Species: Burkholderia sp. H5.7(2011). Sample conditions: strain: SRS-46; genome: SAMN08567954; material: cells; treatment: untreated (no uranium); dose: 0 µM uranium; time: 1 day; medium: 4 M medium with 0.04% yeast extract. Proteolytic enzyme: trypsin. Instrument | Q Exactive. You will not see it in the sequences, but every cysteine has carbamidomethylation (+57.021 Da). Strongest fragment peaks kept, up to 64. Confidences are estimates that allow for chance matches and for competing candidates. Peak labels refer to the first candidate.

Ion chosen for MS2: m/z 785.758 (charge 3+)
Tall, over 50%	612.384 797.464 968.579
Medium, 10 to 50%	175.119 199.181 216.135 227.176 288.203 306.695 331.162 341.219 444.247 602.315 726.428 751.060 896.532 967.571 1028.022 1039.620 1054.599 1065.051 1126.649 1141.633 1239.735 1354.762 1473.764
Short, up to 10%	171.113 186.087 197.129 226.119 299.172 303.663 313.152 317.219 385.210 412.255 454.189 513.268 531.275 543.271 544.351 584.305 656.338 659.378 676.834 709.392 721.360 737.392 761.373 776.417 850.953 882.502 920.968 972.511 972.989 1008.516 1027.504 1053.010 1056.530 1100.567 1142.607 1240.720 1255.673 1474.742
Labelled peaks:
* 171.113 = int AV
* 175.119 = y1
* 186.087 = int NA
* 199.181 = a2
* 226.119 = int PQ
* 227.176 = b2
* 299.172 = int LNA
* 306.695 = y5²⁺
* 341.219 = b3
* 412.255 = b4
* 612.384 = y5
* 709.392 = y6-NH3
* 721.360 = b15-H2O²⁺
* 726.428 = y6
* 797.464 = y7
* 850.953 = y16²⁺
* 882.502 = b9
* 896.532 = y8
* 920.968 = b19²⁺
* 967.571 = y9
* 972.511 = y19²⁺
* 1054.599 = y10
* 1056.530 = y21-NH3²⁺
* 1065.051 = y21²⁺
* 1100.567 = b11
* 1141.633 = y11
* 1255.673 = y12
* 1473.764 = y14
Peptide: LLNAGADKVSMNSSAVANPQLVR - firm, 99%
Mods: none
Theoretical neutral mass: 2354.2376 Da
Matched intensity: 51%
Bond coverage: 15 of 22
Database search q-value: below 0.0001
Order not shown by the fragments: G5-D7, K8-V9, S10-M11, Q20-V22